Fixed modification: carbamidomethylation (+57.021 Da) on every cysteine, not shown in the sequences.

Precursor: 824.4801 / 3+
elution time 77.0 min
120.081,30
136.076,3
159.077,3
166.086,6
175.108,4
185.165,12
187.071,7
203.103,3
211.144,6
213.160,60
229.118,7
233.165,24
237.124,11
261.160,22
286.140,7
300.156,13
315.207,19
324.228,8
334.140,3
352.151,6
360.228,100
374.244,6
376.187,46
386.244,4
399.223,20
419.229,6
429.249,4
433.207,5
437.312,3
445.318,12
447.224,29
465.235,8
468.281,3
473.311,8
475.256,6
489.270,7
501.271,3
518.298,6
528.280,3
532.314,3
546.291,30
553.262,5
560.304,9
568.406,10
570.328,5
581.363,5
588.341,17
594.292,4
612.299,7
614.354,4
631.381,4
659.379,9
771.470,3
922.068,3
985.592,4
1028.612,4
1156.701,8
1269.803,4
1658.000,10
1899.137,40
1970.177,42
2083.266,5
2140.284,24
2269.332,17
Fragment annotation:
| m/z | ion |
|---|---|
| 771.470 | y7 |
| 386.244 | y7²⁺ |
| 1028.612 | y9 +EK |
| 1156.701 | y10 +K |
| 1269.803 | y11 +I |
| 1658.000 | y14 +FQL |
| 1899.137 | y17 +GAL |
| 1970.177 | y18 +A |
| 985.592 | y18²⁺ |
| 2083.266 | y19 +L |
| 2140.284 | y20 +G |
| 2269.332 | y21 +E |
| 203.103 | b2 +TT |
| 612.299 | b7-H2O |
| 175.108 | a2 |
| 300.156 | EGL internal |
| 120.081 | Imm-F |
Interpretation: TTEGLAGALFQLIKEKITATPLR
Conf.: 0.90
Modified residues: none | Formula: C112H191N29O33 | Calculated monoisotopic mass: 2470.4159 Da | Explained intensity: 27% | Bonds covered: 10 of 22 | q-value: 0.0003 | Precursor neutral mass: 2470.418 Da | Order not fixed by the main ion series: G7-L9, F10-L12, E15-K16, I17-R23

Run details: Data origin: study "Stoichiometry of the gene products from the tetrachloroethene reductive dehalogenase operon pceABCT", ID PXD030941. Digest: trypsin. The instrument in this experiment was Orbitrap Exploris 480.